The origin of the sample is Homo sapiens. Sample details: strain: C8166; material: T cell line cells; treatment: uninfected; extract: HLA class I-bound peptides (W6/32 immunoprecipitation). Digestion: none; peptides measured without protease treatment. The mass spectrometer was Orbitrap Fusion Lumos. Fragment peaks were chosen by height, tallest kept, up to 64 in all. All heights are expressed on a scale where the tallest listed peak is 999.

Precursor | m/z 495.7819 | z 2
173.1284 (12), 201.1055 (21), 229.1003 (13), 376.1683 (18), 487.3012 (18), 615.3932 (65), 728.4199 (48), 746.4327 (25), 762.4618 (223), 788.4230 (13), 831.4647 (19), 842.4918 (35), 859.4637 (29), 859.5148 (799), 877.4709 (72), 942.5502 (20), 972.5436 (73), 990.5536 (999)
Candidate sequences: {"MPFKRQAL": "99%"}
Mods: none; Calculated mass: 989.5481 Da; Mass error: +1.2 ppm; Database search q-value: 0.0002; Protein: Heterogeneous nuclear ribonucleoprotein L-like (HNRNPLL, Q8WVV9); Taxon: Homo sapiens; Observed mass: 989.549 Da; Residues whose order the peaks leave open: R5-Q6
Labelled peaks: 990.5536 is p+ | 859.5148 is y7+ | 762.4618 is y6+ | 615.3932 is y5+ | 728.4199 is internal PFKRQA | 842.4918 is y7-NH3+ | 859.4637 is b7+ | 201.1055 is a2+ | 831.4647 is a7+ | 487.3012 is y4+ | 376.1683 is b3+ | 788.4230 is b6+ | 229.1003 is b2+